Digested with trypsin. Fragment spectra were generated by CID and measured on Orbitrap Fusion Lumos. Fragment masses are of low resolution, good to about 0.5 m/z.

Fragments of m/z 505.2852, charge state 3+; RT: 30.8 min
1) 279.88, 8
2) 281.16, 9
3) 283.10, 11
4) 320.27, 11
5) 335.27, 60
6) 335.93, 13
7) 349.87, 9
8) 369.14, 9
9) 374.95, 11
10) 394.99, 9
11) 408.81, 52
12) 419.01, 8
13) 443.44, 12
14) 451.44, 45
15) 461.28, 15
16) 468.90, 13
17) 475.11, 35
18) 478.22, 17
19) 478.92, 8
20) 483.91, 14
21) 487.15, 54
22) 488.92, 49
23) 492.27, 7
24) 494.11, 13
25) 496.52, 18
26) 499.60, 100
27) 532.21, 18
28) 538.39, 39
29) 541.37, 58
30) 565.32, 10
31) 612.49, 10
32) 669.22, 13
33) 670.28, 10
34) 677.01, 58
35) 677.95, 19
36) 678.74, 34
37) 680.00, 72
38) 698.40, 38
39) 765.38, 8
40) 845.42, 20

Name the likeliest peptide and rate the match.
[TMTpro]-VHQFC[Carbamidomethyl]SK[TMTpro]
Reliability: very likely, 95%

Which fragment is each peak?
precursor-H2O+++ 499.60; b3++ 335.27; b2+ 541.37; y5++ 487.15; b4++ 408.81; b5++ 488.92; y1+ 451.44; y2+ 538.39; y3+ 698.40; y4+ 845.42; b6++ 532.21; y3++ 349.87